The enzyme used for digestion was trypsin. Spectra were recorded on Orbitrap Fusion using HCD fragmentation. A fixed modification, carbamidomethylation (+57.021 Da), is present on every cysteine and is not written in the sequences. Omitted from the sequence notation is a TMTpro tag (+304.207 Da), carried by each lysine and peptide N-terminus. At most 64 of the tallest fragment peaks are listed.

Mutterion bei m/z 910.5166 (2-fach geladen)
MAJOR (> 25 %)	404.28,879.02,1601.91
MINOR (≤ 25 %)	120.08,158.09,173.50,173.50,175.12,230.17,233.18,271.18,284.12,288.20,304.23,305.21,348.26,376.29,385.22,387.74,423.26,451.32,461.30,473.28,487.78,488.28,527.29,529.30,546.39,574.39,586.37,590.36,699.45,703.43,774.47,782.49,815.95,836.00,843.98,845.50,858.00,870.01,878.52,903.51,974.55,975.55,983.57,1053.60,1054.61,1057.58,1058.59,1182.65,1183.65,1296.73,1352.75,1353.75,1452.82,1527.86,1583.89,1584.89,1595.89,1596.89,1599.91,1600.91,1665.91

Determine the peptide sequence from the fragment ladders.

In neutral form, the 2+ precursor at m/z 910.5166 has a mass of 1819.019 Da.

y series read C-terminus first; origin at water plus a proton (19.018):
y1 175.12: +156.10 = R
y2 288.20: +113.08 = L/I
y4 473.28: +185.08 = a gap, perhaps A + N, or G + Q
y5 586.37: +113.09 = L/I
y6 699.45: +113.08 = L/I
Whole peptide (MH+) minus the last y ion: 1120.58 = an unresolved gap

From the N-terminus, the b series, with one proton (1.007) as its origin:
b1 404.28: +403.27 = V with the terminal +304.21
b2 461.30: +57.02 = G
b3 574.39: +113.09 = L/I
b4 703.43: +129.04 = E
b5 774.47: +71.04 = A
b6 845.50: +71.03 = A
b7 974.55: +129.05 = E

Given the precursor mass, the b ion at 974.55 and the y ion at 699.45 break bonds that are 147.03 apart: M(+15.99)

Putting the steps together: VGLEAAEM(ox)LL<gap 185.08>LR. This is not a full sequence. Leu and Ile weigh the same, so both are written L.

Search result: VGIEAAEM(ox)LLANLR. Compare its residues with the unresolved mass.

- AN: calculated 185.080, observed 185.08
The peptide's calculated mass is 1819.020 Da.

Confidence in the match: 0.99
Fragment ions: 158.09 [y1-NH3] | 175.12 [y1] | 271.18 [y2-NH3] | 288.20 [y2] | 305.21 [tag ion] | 376.29 [a1] | 385.22 [y3-NH3] | 404.28 [b1] | 461.30 [b2] | 473.28 [y4] | 546.39 [a3] | 574.39 [b3] | 586.37 [y5] | 699.45 [y6] | 703.43 [b4] | 774.47 [b5] | 782.49 [y7-CH4SO] | 845.50 [b6] | 878.52 [precursor-CH4SO²⁺] | 974.55 [b7] | 975.55 [b7 13C] | 1053.60 [y10-CH4SO] | 1054.61 [y10-CH4SO 13C] | 1057.58 [b8-CH4SO] | 1058.59 [b8-CH4SO 13C] | 1182.65 [y11-CH4SO] | 1352.75 [y13-CH4SO]